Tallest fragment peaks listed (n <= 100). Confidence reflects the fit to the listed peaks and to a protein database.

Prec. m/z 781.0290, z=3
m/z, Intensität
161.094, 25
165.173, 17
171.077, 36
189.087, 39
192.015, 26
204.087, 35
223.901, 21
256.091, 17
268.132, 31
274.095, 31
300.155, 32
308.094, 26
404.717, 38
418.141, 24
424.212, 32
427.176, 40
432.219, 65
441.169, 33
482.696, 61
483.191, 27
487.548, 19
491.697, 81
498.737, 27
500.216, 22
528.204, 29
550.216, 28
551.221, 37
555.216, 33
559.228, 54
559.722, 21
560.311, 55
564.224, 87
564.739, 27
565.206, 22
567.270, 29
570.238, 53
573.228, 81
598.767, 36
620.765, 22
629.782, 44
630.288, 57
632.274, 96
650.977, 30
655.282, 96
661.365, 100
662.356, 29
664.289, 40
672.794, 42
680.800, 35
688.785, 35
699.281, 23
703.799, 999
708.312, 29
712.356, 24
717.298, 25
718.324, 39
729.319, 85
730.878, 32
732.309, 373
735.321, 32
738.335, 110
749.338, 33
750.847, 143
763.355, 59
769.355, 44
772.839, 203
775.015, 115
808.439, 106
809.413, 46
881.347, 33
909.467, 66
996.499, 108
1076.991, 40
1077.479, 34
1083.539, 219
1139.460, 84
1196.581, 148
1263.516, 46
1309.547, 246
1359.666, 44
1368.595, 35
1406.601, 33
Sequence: TSSDHTDHTYLSSTFTKGERA
Confidence in the match: confident
Other contenders: none close
PTMs: none | Molecular formula: C98H149N29O38 | Calculated mass: 2340.0618 Da | Mass error: +1.4 ppm | Backbone bonds with an ion: 12 of 20 | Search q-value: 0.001 | Taxon: Homo sapiens | Observed mass: 2340.065 Da | Order not fixed by the main ion series: T1-S2, S3-H5, T6-H8, G18-A21
Ions assigned: a2 (161.094); b2-H2O (171.077); b2 (189.087); y7 2+ (404.717); y4 (432.219); b8 2+ (441.169); b9-H2O 2+ (482.696); b9 2+ (491.697); b5 (528.204); y5 (560.311); b10-H2O 2+ (564.224); b10 2+ (573.228); b11-H2O 2+ (620.765); b11 2+ (629.782); b11 2+ isotope (630.288); y6 (661.365); b12-H2O 2+ (664.289); y13 2+ (730.878); precursor-H2O 3+ (775.015); y7 (808.439); b8 (881.347); y8 (909.467); y9 (996.499); y19 2+ (1076.991); y10 (1083.539); y12 (1359.666)

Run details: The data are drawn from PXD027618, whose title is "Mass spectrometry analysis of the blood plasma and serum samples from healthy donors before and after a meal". The origin of the sample is Homo sapiens. Sample conditions: material: blood serum; clinical group: healthy; extract: endogenous peptides (below 10 kDa ultrafiltrate, C18 desalted). Protease digestion: not performed. Which instrument? Q Exactive HF.